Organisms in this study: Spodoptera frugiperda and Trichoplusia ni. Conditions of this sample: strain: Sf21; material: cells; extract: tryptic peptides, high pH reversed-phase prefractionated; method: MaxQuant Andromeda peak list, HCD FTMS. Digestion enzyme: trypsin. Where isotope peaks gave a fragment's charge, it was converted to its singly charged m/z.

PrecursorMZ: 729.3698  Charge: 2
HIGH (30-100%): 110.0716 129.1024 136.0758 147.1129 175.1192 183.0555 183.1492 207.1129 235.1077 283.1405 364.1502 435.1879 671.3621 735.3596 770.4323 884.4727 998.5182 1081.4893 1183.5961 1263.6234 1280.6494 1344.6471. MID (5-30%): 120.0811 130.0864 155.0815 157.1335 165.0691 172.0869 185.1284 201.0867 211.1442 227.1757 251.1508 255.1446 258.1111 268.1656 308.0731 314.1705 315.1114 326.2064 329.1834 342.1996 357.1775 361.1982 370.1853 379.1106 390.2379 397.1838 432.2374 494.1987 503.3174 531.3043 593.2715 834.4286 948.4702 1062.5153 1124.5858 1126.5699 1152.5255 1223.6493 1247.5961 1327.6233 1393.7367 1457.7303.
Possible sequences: {"LPGQNNVGM(ox)VAWR": "confident"}
PTMs: oxidation on M9
Elemental formula: C63H100N20O18S
Monoisotopic mass: 1456.7245 Da
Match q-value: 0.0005
Order not shown by the fragments: G8-M9
Labelled peaks: y6-64 = 671.3621, y12-64 = 1280.6494, y1 = 175.1192, y11-64 = 1183.5961, y6 = 735.3596, y12 = 1344.6471, PGQ internal = 283.1405, a2 = 183.1492, y9-64 = 998.5182, y7-64 = 770.4323, y8-64 = 884.4727, y12-17 = 1327.6233, y3 = 432.2374, y11 = 1247.5961, b2 = 211.1442, y2 = 361.1982, y9 = 1062.5153, y7 = 834.4286, p = 1457.7303, b3 = 268.1656, y8 = 948.4702, y4 = 531.3043, PGQN internal = 397.1838, y10-64 = 1126.5699